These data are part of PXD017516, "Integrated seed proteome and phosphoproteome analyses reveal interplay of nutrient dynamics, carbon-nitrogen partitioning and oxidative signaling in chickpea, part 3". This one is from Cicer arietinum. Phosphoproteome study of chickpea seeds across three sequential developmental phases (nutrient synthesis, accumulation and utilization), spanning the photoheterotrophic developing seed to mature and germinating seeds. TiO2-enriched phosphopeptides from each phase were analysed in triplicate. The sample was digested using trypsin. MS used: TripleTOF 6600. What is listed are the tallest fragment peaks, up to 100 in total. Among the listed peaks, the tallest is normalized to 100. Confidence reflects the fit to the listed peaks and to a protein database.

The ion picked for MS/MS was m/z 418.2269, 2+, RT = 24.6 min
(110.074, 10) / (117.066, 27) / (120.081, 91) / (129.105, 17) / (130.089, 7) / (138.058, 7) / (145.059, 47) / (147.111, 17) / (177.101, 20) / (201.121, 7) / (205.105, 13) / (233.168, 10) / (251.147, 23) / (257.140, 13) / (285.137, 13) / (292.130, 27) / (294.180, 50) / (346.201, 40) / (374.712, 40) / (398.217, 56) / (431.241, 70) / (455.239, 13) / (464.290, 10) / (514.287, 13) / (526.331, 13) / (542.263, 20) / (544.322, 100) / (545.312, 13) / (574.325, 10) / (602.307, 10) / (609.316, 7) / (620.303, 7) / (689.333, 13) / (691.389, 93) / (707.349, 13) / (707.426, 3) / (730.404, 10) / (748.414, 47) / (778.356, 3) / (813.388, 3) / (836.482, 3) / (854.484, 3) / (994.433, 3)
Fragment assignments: 110.07 [immonium H], 117.07 [a2], 120.08 [immonium F], 130.09 [y1-NH3], 145.06 [b2], 147.11 [y1], 251.15 [int LH], 292.13 [b3], 294.18 [y2], 346.20 [y5^2], 374.71 [y6^2], 398.22 [int FLH], 431.24 [y3], 455.24 [int GFLH], 542.26 [b5], 544.32 [y4], 689.33 [b6], 691.39 [y5], 748.41 [y6]
Sequence: SGFLHFK (confidence 0.98)
Modifications: none
Theoretical neutral mass: 834.4388 Da
Share of listed intensity explained: 78%
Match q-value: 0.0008
Neutral mass: 834.439 Da